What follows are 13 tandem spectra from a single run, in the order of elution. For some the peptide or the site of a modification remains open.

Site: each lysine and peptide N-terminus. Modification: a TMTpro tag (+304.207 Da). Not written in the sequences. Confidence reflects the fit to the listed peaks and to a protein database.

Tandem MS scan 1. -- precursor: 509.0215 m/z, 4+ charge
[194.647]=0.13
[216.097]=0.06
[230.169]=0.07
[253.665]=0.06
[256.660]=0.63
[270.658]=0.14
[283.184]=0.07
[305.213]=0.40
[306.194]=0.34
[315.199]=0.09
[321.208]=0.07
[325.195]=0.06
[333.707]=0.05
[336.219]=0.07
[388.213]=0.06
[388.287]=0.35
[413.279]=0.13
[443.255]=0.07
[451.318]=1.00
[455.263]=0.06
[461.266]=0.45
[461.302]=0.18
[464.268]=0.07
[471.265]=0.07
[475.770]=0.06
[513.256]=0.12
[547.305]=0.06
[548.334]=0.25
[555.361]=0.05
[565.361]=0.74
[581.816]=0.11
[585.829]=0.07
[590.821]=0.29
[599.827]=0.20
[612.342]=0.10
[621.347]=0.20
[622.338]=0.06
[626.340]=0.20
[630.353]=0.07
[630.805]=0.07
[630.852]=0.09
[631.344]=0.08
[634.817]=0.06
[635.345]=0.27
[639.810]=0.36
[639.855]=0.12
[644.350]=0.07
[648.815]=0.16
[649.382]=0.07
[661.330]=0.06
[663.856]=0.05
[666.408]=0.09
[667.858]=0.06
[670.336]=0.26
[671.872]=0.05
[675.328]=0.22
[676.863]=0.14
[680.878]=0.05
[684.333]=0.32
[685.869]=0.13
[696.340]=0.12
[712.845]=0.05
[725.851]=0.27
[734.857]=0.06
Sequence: SS(ph)PVNRPSSATNK
Conf.: more likely than not, 80%
Other possibilities: S(ph)SPVNRPSSATNK (less likely, 20%)
Annotation for the leading candidate: internal TN at 216.097; y2^2+ at 283.184; tag ion at 305.213; y3-17^2+ at 325.195; y3^2+ at 333.707; y1 at 451.318; b2-98 at 461.266; b6-98^2+ at 464.268; b6^2+ at 513.256; y2-17 at 548.334; y2 at 565.361; b9-98^2+ at 599.827; y9-18^2+ at 630.852; y9-17^2+ at 631.344; b10-98^2+ at 635.345; b9-18^2+ at 639.810; y9^2+ at 639.855; b9^2+ at 648.815; y3-17 at 649.382; y3 at 666.408; b10-18^2+ at 675.328; y10-17^2+ at 680.878; b10^2+ at 684.333; b11-98^2+ at 685.869; b11-18^2+ at 725.851; b11^2+ at 734.857

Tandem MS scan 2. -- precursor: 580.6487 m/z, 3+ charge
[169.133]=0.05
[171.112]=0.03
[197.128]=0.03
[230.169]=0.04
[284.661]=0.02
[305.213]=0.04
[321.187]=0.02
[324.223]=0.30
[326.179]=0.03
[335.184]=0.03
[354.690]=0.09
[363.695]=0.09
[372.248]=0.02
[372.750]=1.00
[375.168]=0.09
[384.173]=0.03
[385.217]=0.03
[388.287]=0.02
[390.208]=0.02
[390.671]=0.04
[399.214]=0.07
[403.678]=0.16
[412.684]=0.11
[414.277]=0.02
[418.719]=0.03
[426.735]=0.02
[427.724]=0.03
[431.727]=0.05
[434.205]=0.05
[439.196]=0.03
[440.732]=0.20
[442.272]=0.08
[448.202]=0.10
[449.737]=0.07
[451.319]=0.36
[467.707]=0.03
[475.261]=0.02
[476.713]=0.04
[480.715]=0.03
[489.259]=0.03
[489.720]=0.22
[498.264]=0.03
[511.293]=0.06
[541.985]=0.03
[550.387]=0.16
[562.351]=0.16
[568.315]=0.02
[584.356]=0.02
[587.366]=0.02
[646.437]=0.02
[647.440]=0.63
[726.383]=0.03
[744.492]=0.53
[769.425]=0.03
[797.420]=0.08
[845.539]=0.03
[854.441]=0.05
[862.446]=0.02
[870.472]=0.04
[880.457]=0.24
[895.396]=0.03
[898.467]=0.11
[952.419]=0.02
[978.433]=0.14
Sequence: HS(ph)GTGATPPVK
Conf.: highly likely, 95%
Other possibilities: none in contention
Annotation: internal PV-28 at 169.133; internal PV at 197.128; b3-98^2+ at 284.661; tag ion at 305.213; y3^2+ at 324.223; b4-98^2+ at 335.184; b5-98^2+ at 363.695; y4^2+ at 372.750; b4-18^2+ at 375.168; b4^2+ at 384.173; b6-98^2+ at 399.214; b5-18^2+ at 403.678; b5^2+ at 412.684; a1 at 414.277; b6-18^2+ at 439.196; b1 at 442.272; b6^2+ at 448.202; b7-98^2+ at 449.737; y1 at 451.319; b7-18^2+ at 489.720; b8-98^2+ at 498.264; b2-98 at 511.293; y2 at 550.387; b3-98 at 568.315; y3 at 647.440; b5-98 at 726.383; y4 at 744.492; b6-98 at 797.420; y5 at 845.539; precursor^2+ at 870.472; b6 at 895.396; b7-98 at 898.467; b7-18 at 978.433

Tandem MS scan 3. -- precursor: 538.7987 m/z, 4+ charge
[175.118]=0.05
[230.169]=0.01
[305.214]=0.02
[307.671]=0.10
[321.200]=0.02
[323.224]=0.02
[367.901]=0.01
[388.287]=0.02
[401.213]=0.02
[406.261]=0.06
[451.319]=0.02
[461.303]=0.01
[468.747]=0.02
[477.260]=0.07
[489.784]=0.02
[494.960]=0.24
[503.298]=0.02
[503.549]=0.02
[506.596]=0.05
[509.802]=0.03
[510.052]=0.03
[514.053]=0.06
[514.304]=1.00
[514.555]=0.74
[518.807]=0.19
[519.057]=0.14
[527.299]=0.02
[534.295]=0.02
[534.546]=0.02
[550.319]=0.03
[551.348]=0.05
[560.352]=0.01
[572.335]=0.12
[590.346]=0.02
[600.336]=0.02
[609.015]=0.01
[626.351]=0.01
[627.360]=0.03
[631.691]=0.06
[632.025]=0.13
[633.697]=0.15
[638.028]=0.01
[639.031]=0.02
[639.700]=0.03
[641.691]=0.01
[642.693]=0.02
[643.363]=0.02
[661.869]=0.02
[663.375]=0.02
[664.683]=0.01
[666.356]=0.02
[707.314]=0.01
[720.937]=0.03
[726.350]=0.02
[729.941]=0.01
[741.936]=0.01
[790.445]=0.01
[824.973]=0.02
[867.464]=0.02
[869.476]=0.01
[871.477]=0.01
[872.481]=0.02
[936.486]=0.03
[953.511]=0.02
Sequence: TPS(ph)PKPLEGRPER
Conf.: almost certain, 99%
Other possibilities: none in contention
Annotation: y1 at 175.118; tag ion at 305.214; y5^2+ at 307.671; y3 at 401.213; b1 at 406.261; y8-17^2+ at 468.747; y8^2+ at 477.260; y10^3+ at 494.960; precursor-98^4+ at 514.304; precursor-98^4+ 13C at 514.555; precursor-18^4+ at 534.295; precursor-17^4+ at 534.546; b5-98^2+ at 551.348; b3-98 at 572.335; b5^2+ at 600.336; b8-98^2+ at 720.937; y6-17 at 726.350; y10^2+ at 741.936; y12-98^2+ at 824.973; y8-17 at 936.486; y8 at 953.511

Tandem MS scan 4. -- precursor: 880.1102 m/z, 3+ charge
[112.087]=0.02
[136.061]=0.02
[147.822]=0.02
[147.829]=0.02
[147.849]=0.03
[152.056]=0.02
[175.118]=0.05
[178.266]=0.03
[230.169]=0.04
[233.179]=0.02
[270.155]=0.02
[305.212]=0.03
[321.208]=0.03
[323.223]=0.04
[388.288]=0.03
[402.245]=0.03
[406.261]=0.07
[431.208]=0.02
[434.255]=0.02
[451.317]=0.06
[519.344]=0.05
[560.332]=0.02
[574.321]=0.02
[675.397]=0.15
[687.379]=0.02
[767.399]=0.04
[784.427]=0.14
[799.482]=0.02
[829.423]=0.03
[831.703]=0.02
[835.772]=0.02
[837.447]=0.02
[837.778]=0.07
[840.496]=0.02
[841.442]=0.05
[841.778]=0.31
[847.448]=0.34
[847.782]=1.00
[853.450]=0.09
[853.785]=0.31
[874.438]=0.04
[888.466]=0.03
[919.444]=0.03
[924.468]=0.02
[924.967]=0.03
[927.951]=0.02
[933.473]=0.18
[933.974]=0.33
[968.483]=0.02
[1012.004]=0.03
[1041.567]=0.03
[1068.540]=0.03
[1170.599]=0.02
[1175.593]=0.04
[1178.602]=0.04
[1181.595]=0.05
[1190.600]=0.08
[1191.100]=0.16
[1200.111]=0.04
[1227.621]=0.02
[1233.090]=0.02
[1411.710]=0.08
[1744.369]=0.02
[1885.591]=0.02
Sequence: TLSS(ph)PSNRPSGEASVPPTSAVGR
Conf.: highly likely, 85%
Other possibilities: TLS(ph)SPSNRPSGEASVPPTSAVGR (less likely, 5%); TLSSPS(ph)NRPSGEASVPPTSAVGR (less likely, 5%)
Annotation for the leading candidate: immonium R-17 at 112.087; y1 at 175.118; tag ion at 305.212; y4 at 402.245; b1 at 406.261; b2 at 519.344; b4-98 at 675.397; y7 at 687.379; y8-17 at 767.399; y8 at 784.427; b14-98^2+ at 829.423; y17^2+ at 841.442; precursor-98^3+ at 847.448; precursor-98^3+ 13C at 847.782; precursor-17^3+ at 874.438; b15-17^2+ at 919.444; y19-18^2+ at 924.468; y19-17^2+ at 924.967; b15^2+ at 927.951; y19^2+ at 933.473; y19^2+ 13C at 933.974; y11 at 1041.567; y12 at 1170.599; b8 at 1227.621; b10 at 1411.710

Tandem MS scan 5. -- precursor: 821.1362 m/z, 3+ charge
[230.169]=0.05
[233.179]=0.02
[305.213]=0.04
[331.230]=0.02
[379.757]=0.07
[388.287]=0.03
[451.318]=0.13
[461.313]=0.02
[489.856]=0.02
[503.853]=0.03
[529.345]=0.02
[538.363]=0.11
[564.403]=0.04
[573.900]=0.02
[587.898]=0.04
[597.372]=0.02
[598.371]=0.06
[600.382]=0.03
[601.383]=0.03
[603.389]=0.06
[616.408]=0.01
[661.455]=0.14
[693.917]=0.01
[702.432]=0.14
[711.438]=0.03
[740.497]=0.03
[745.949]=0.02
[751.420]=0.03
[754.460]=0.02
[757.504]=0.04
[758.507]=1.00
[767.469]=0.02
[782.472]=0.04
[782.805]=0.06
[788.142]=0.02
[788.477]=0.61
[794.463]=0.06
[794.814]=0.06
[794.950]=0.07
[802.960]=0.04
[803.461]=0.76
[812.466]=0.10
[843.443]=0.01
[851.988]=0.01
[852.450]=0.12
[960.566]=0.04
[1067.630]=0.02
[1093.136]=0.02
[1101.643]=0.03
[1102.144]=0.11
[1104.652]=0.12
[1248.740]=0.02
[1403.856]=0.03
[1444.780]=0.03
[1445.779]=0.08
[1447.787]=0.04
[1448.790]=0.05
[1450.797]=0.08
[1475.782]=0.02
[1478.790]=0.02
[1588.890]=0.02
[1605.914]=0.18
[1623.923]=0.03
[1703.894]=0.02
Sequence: RKLS(ph)VGGDSDPPLK
Conf.: almost certain, 99%
Other possibilities: none in contention
Annotation: tag ion at 305.213; y3^2+ at 331.230; y4^2+ at 379.757; y1 at 451.318; b1 at 461.313; b3^2+ at 503.853; b4-98^2+ at 538.363; y2 at 564.403; b5-98^2+ at 587.898; b6-98^2+ at 616.408; y3 at 661.455; b8-98^2+ at 702.432; y4-18 at 740.497; b9-98^2+ at 745.949; b8^2+ at 751.420; y4 at 758.507; precursor-98^3+ at 788.477; b10-98^2+ at 803.461; b10-18^2+ at 843.443; b11-98^2+ at 851.988; b10^2+ at 852.450; y6 at 960.566; b8-98 at 1403.856; b10-98 at 1605.914; b10 at 1703.894

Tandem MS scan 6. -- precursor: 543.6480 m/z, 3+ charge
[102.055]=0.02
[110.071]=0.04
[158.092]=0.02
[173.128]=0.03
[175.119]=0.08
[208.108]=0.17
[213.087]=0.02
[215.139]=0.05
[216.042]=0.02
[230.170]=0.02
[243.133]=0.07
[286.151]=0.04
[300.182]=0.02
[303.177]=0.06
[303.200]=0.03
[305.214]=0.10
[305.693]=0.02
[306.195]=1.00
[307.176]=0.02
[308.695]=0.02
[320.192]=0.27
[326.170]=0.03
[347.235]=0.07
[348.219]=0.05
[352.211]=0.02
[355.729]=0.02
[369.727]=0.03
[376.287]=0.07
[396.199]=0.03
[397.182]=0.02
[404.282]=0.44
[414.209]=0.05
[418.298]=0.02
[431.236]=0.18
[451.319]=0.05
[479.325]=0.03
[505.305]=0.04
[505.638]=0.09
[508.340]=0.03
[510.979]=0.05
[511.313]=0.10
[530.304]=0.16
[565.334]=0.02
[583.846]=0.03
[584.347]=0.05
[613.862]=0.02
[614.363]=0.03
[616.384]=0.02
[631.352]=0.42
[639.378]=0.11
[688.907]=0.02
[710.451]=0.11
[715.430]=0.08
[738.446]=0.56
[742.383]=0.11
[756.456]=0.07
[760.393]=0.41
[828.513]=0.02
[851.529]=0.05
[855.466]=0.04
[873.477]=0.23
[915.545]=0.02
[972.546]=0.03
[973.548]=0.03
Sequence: unidentified

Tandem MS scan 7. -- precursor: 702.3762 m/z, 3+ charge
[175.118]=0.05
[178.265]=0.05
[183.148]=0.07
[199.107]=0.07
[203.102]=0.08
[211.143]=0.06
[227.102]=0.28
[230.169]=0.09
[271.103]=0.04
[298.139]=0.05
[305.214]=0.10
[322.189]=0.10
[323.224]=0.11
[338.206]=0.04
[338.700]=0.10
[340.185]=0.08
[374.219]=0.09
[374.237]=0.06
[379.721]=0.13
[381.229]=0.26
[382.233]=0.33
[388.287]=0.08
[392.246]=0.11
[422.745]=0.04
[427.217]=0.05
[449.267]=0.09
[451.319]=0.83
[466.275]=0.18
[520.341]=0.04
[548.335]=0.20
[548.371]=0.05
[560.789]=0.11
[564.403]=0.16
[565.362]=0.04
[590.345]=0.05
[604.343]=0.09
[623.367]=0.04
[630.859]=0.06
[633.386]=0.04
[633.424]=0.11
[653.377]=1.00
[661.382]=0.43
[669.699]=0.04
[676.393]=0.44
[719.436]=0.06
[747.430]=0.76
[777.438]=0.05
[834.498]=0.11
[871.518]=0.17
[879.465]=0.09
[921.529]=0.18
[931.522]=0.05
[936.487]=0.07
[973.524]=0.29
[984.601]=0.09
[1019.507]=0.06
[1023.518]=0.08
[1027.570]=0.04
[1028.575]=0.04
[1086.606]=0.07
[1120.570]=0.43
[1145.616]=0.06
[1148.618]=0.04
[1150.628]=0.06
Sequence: GSVQAPEISSNS(ph)IK
Conf.: highly likely, 95%
Other possibilities: none in contention
Annotation: internal APE at 298.139; tag ion at 305.214; internal PEI at 340.185; y4-98^2+ at 374.237; internal PEIS at 427.217; b2 at 449.267; y1 at 451.319; a3 at 520.341; b3 at 548.335; y2 at 564.403; y9-98^2+ at 630.859; y3-98 at 633.424; b4 at 676.393; a5 at 719.436; b5 at 747.430; y5-98 at 834.498; y6-98 at 921.529; b7 at 973.524; y6 at 1019.507; b8 at 1086.606

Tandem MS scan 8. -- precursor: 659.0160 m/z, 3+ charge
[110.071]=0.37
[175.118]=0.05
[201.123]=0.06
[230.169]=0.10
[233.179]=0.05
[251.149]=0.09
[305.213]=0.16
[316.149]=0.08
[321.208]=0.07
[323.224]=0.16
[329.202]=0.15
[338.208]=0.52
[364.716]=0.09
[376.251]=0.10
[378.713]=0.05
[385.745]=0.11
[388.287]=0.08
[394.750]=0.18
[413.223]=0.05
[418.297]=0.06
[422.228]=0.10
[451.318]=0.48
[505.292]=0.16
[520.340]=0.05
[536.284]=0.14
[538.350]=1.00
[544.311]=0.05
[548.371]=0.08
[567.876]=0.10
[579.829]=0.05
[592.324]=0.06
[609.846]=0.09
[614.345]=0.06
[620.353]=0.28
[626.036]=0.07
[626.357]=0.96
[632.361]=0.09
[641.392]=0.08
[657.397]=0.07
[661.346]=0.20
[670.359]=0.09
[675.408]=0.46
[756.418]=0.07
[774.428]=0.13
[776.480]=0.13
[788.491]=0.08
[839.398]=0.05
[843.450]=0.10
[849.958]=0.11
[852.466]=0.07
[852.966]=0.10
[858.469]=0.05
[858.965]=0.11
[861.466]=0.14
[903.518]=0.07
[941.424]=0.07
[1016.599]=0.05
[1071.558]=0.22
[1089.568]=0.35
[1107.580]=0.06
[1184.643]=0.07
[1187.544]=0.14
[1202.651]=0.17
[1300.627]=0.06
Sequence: AESS(ph)LSLDIHSK
Conf.: highly likely, 90%
Other possibilities: none in contention
Annotation: immonium H at 110.071; internal LS at 201.123; internal IH at 251.149; tag ion at 305.213; internal SLD at 316.149; y3-18^2+ at 329.202; y3^2+ at 338.208; b1 at 376.251; y4-18^2+ at 385.745; y4^2+ at 394.750; y1 at 451.318; b2 at 505.292; y2-18 at 520.340; y2 at 538.350; b3 at 592.324; precursor-98^3+ at 626.357; y3-18 at 657.397; b4-98 at 661.346; b10-98^2+ at 670.359; y3 at 675.408; b5-98 at 774.428; y4 at 788.491; b6-98 at 861.466; y5 at 903.518; b6-18 at 941.424; y6 at 1016.599; b8-98 at 1089.568; b8 at 1187.544; b9-98 at 1202.651; b9 at 1300.627

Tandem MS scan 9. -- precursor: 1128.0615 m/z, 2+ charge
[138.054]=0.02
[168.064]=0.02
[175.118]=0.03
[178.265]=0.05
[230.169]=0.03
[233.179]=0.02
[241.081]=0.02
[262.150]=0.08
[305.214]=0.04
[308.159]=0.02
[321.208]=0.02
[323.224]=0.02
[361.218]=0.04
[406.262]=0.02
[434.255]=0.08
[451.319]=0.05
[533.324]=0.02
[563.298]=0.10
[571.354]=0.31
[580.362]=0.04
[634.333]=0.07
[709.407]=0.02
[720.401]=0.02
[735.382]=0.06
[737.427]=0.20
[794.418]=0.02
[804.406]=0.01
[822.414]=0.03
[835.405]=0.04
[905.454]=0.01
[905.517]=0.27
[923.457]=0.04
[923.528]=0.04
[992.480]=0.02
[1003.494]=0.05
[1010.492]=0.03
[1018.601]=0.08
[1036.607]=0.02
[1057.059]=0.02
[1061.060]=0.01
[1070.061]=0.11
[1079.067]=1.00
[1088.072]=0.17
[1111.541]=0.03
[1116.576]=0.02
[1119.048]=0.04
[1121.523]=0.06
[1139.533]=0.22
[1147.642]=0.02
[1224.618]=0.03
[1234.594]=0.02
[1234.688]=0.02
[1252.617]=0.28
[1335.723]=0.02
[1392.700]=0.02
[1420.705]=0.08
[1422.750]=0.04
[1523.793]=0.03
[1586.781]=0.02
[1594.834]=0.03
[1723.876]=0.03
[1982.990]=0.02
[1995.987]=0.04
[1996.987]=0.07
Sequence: EEATSTSEIPAPS(ph)PIVSR
Conf.: almost certain, 99%
Other possibilities: none in contention
Annotation: y1 at 175.118; y2 at 262.150; tag ion at 305.214; y3 at 361.218; a1 at 406.262; b1 at 434.255; b2 at 563.298; y5 at 571.354; b3 at 634.333; b4 at 735.382; y7-98 at 737.427; a5 at 794.418; b5-18 at 804.406; b5 at 822.414; y7 at 835.405; b6-18 at 905.454; y9-98 at 905.517; b6 at 923.457; b7-18 at 992.480; y9 at 1003.494; b7 at 1010.492; y10-98 at 1018.601; precursor-98^2+ at 1079.067; a8 at 1111.541; y10 at 1116.576; precursor-18^2+ at 1119.048; b8-18 at 1121.523; b8 at 1139.533; y11-98 at 1147.642; a9 at 1224.618; b9 at 1252.617; y13-98 at 1335.723; b11 at 1420.705; y14-98 at 1422.750; y15-98 at 1523.793; b13-98 at 1586.781; y16-98 at 1594.834; y17-98 at 1723.876

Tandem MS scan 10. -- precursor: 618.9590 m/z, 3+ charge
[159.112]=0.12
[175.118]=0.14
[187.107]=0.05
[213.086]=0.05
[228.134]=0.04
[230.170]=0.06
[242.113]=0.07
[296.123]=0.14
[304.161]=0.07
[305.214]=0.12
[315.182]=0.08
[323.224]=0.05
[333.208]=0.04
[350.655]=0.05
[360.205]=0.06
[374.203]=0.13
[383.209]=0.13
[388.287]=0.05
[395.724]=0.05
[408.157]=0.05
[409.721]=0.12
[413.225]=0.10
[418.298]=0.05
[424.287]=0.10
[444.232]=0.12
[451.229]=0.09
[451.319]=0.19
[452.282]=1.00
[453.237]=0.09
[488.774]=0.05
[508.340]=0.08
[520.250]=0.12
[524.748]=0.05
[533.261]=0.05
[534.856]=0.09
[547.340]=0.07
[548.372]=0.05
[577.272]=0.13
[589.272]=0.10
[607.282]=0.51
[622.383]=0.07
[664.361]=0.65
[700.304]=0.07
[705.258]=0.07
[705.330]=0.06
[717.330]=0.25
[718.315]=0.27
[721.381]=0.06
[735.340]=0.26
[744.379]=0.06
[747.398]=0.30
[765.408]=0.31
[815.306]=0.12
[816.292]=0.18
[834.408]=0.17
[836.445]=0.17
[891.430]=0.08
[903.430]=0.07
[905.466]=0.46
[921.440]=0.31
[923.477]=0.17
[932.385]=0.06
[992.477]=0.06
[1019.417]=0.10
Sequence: FPDTASVQSS(ph)FER
Conf.: almost certain, 98%
Other possibilities: none in contention
Annotation: internal SV-28 at 159.112; y1 at 175.118; internal SV at 187.107; internal PD at 213.086; internal VQ at 228.134; y2 at 304.161; tag ion at 305.214; y6-18^2+ at 408.157; a1 at 424.287; y3 at 451.229; b1 at 452.282; y4-98 at 520.250; y5-98 at 607.282; b3 at 664.361; y5 at 705.258; y6-98 at 735.340; b4-18 at 747.398; b4 at 765.408; y6-18 at 815.306; y6-17 at 816.292; y7-98 at 834.408; b5 at 836.445; b6-18 at 905.466; y8-98 at 921.440; b6 at 923.477; y7 at 932.385; y9-98 at 992.477; y8 at 1019.417

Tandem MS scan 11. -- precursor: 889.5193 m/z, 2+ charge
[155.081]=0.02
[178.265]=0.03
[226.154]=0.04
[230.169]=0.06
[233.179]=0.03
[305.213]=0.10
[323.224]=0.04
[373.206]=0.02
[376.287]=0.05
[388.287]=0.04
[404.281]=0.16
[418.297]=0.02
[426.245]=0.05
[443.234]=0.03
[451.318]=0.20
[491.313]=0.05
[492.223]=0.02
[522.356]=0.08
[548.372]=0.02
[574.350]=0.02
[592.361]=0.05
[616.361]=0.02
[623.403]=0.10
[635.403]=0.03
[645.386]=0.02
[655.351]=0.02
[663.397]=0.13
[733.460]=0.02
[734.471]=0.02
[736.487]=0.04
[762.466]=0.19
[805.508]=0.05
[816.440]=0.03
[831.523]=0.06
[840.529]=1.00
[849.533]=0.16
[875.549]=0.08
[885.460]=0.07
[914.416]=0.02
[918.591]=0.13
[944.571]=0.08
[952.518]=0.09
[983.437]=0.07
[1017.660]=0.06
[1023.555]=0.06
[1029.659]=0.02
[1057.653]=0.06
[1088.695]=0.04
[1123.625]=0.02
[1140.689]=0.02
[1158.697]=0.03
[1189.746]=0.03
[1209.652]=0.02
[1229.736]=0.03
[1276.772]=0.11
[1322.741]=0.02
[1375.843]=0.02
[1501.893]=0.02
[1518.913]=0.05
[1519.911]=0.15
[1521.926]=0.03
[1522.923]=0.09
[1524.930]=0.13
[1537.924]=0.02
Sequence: VSTAVLS(ph)ITAK
Conf.: almost certain, 99%
Other possibilities: none in contention
Annotation: tag ion at 305.213; a1 at 376.287; b1 at 404.281; y1 at 451.318; b2 at 491.313; y2 at 522.356; b3-18 at 574.350; b3 at 592.361; y3 at 623.403; a4 at 635.403; b4-18 at 645.386; b4 at 663.397; a5 at 734.471; y4 at 736.487; b5 at 762.466; y5-98 at 805.508; precursor-98^2+ at 840.529; b6 at 875.549; y6-98 at 918.591; b7-98 at 944.571; y7-98 at 1017.660; b8-98 at 1057.653; y8-98 at 1088.695; b9-98 at 1158.697; y9-98 at 1189.746; b10-98 at 1229.736; y10-98 at 1276.772

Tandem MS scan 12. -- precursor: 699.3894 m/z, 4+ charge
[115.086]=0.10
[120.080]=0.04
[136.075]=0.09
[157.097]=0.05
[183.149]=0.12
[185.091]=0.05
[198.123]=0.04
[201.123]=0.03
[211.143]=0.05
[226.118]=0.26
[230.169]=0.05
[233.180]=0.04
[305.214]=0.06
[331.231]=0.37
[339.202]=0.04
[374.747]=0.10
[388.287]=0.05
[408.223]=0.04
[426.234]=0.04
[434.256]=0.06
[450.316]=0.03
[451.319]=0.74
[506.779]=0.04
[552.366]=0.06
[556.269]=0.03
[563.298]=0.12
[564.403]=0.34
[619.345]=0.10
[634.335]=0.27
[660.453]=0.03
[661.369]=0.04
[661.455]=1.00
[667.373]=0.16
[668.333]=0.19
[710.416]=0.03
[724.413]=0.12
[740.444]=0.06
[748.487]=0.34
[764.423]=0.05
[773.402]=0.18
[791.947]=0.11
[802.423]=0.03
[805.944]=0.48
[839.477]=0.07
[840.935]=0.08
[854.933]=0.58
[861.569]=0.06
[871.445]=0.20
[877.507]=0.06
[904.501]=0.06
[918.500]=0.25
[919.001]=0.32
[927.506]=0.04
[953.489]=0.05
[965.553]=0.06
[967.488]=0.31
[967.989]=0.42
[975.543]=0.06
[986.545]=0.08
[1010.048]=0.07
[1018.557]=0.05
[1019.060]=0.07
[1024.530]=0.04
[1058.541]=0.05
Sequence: EEAPAS(ph)PLRPLYPQISPLK
Conf.: almost certain, 98%
Other possibilities: none in contention
Annotation: immonium Y at 136.075; internal SP-28 at 157.097; internal PL-28 at 183.149; internal SP at 185.091; internal PQ-28 at 198.123; internal IS at 201.123; internal PL at 211.143; internal PQ at 226.118; tag ion at 305.214; y3^2+ at 331.231; internal PQI at 339.202; y4^2+ at 374.747; internal PQIS at 426.234; b1 at 434.256; y1 at 451.319; b2 at 563.298; y2 at 564.403; b9-98^2+ at 619.345; b3 at 634.335; y3 at 661.455; b9^2+ at 668.333; b11-98^2+ at 724.413; internal PLRPLY at 740.444; y4 at 748.487; b11^2+ at 773.402; b5 at 802.423; b12-98^2+ at 805.944; b12^2+ at 854.933; y5 at 861.569; b6-98 at 871.445; b14-98^2+ at 918.500; b14-98^2+ 13C at 919.001; b14^2+ at 967.488; b14^2+ 13C at 967.989; b16-98^2+ at 1018.557; b16-98^2+ 13C at 1019.060; b16-18^2+ at 1058.541

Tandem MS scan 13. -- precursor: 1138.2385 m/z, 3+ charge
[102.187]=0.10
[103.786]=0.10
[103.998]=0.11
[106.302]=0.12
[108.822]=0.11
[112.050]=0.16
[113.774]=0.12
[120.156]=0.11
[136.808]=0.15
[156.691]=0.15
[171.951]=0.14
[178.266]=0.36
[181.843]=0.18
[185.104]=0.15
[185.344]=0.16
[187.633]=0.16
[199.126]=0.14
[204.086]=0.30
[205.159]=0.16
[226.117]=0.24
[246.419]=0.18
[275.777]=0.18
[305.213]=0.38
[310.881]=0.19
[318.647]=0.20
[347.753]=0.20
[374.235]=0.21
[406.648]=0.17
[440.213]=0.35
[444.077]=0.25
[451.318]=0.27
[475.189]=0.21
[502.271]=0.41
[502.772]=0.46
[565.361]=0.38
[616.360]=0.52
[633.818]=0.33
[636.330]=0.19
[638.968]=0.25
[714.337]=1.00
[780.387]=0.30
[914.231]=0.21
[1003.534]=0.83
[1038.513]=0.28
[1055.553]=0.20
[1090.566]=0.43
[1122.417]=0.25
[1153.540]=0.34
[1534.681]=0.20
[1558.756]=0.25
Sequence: S(ph)IEPGGIDITLSSSLPQAGDSPPEDNK
Conf.: highly likely, 90%
Other possibilities: none in contention
Annotation: tag ion at 305.213; internal PGGID at 440.213; y1 at 451.318; y6^2+ at 502.271; y6^2+ 13C at 502.772; y2 at 565.361; b3-98 at 616.360; b3 at 714.337; y6 at 1003.534; b7 at 1038.513; y7 at 1090.566; b8 at 1153.540; y12 at 1558.756

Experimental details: Sample conditions: fraction: 1. Proteins were subjected to digestion with trypsin. Frag. method: HCD.